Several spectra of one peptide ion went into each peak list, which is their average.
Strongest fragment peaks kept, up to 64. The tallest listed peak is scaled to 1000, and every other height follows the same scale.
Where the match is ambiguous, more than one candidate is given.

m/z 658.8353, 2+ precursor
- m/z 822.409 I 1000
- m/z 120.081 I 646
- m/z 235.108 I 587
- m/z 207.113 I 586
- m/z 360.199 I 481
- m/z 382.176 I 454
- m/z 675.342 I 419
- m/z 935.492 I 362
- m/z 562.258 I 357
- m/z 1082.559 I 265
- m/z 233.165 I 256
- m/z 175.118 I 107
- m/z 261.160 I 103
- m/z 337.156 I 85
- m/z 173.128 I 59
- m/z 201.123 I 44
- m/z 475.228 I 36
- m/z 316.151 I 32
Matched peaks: {"y1": 175.118, "y3": 360.199, "y4": 475.228, "y5": 562.258, "y6": 675.342, "y7": 822.409, "y8": 935.492, "y9": 1082.559, "b2": 235.108, "b3": 382.176, "a2": 207.113, "internal LS-CO": 173.128, "internal LS": 201.123, "internal FI-CO": 233.165, "internal FI": 261.160, "internal LSD": 316.151, "imm F": 120.081}
Leading candidate: SFFIFLSDGQR
Certainty: 0.99
Lower-ranked matches: none
Mods: none | Molecular formula: C62H89N15O17 | Theoretical neutral mass: 1315.6561 Da | Cleavages seen: 8 of 10 | Order not fixed by the main ion series: S1-F2, G9-Q10

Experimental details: Organism(s): Homo sapiens. Fragmentation used: HCD.